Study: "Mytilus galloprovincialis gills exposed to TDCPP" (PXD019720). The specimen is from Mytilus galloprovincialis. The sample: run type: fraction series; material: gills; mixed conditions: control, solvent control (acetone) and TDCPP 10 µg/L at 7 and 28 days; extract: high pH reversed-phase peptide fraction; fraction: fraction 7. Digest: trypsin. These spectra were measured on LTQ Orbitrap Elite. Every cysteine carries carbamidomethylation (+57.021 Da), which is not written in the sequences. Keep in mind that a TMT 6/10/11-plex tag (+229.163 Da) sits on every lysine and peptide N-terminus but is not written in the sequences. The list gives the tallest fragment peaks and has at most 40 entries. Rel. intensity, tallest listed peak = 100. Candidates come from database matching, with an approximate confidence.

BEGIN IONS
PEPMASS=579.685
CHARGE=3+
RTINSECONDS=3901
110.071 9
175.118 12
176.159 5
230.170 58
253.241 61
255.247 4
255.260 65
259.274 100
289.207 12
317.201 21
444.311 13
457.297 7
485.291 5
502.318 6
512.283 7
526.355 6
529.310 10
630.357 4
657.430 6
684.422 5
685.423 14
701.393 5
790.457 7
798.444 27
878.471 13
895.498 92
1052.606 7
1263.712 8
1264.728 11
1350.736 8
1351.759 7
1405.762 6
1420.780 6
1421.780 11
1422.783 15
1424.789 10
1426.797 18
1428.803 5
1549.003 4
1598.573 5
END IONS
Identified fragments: 175.118 y1 +R | 529.310 y5 | 630.357 y6 +T | 701.393 y7 +A | 798.444 y8 +P | 895.498 y9 +P | 317.201 b1 +S | 485.291 b3 +PA | 512.283 y5-NH3 | 878.471 y9-NH3 | 289.207 a1 | 457.297 a3 | 526.355 internal PAK | 230.170 cleaved tag
Leading candidate: SPAKPPATPIGSR, near certain, 99%
Formula: C72[13C]8H135N19[15N]2O21
Share of listed intensity explained: 40%
Bonds covered: 8 of 12
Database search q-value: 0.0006
Taxon: Mytilus galloprovincialis